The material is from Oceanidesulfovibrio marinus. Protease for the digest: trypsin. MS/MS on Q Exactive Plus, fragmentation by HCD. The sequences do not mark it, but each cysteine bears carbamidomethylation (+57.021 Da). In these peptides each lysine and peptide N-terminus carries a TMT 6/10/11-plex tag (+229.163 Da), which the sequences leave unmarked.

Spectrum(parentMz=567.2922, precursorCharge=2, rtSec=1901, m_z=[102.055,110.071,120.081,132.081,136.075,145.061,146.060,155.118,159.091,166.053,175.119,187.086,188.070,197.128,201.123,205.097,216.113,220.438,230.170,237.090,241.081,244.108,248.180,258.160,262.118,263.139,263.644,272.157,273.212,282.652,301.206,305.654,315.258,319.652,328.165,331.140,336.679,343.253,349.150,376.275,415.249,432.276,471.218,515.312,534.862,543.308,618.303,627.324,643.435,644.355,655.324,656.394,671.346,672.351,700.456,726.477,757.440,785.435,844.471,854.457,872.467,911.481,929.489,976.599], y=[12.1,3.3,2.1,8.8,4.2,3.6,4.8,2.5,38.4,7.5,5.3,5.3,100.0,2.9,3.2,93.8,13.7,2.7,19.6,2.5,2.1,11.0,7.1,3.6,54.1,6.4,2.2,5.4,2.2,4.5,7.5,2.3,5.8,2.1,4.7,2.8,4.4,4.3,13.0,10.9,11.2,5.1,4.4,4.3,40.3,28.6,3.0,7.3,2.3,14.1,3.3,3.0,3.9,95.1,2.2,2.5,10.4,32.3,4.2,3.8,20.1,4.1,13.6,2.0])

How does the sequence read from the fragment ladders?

The precursor ion at m/z 567.2922 carries charge 2+, so its neutral mass is 1132.570 Da.

Stepping through the y ions from the C-terminus, beginning from water plus a proton (19.018):
y1 205.097: +186.079 = W
y2 262.118: +57.021 = G
y3 349.150: +87.032 = S
Step from the last y ion to MH+: 784.43 = a stretch of undetermined residues

b series, read from the N-terminus, starting from a proton (1.007):
b1 301.206: +300.199 = A with the terminal +229.16
b2 415.249: +114.043 = N
b3 543.308: +128.059 = Q
b4 672.351: +129.043 = E
b5 785.435: +113.084 = L/I
b6 872.467: +87.032 = S
b7 929.489: +57.022 = G
Last b ion to whole peptide (MH+, less water): 186.08 = W

The peptide matched here is ANQEISGW; its mass is calculated as 1132.572 Da. The mass differences alone cannot distinguish L from I.

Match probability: 0.99
Peak identities: y(1) (205.097) | y(2) (262.118) | y(3) (349.150) | b(1) (301.206) | b(2) (415.249) | b(3) (543.308) | b(4) (672.351) | b(5) (785.435) | b(6) (872.467) | b(7) (929.489) | y(1)-H2O (187.086) | y(2)-H2O (244.108) | y(3)-H2O (331.140) | b(4)-NH3 (655.324) | b(6)-H2O (854.457) | b(7)-H2O (911.481) | a(1) (273.212) | a(3) (515.312) | a(4) (644.355) | a(5) (757.440) | a(6) (844.471) | int. SG (145.061) | int. IS (201.123) | Imm-E (102.055) | Imm-W (159.091) | whole tag (230.170)